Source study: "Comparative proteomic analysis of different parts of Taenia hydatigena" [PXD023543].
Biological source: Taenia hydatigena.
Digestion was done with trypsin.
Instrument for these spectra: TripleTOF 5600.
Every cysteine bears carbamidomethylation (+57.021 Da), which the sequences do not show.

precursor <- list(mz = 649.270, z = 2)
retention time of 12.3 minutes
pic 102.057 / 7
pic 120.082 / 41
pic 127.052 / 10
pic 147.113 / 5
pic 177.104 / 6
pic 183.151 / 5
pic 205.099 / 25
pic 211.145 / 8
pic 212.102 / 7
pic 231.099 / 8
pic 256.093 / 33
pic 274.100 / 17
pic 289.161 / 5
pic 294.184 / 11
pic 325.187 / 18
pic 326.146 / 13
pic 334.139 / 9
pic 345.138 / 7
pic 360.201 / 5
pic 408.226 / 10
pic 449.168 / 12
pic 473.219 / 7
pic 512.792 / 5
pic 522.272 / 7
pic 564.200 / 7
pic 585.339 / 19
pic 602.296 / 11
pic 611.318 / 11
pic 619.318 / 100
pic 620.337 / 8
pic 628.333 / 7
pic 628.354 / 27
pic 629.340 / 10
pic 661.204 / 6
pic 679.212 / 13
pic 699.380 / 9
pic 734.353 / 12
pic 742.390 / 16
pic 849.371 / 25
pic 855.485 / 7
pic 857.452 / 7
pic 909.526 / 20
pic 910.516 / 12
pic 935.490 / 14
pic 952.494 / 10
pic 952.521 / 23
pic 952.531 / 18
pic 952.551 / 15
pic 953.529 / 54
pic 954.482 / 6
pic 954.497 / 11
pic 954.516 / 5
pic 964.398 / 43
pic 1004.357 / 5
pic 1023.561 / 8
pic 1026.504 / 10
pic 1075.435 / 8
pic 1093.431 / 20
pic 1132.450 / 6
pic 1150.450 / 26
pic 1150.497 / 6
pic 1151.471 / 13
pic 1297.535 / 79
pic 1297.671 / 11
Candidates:
1. FGEDDDPNNFK [99%]
Monoisotopic mass: 1296.5259 Da | Explained intensity: 51% | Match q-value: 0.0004 | Precursor neutral mass: 1296.525 Da | Residues the ladder does not order: none
Ion assignments:
mz,ion
147.11,y1
294.18,y2
408.23,y3
522.27,y4
619.32,y5
734.35,y6
849.37,y7
964.40,y8
1093.43,y9
1150.45,y10
205.10,b2
334.14,b3
449.17,b4
564.20,b5
679.21,b6
1004.36,b9
602.30,y5-NH3
1075.44,y9-H2O
1132.45,y10-H2O
661.20,b6-H2O
177.10,a2
1297.54,parent
212.10,internal PN
326.15,internal PNN
120.08,Imm-F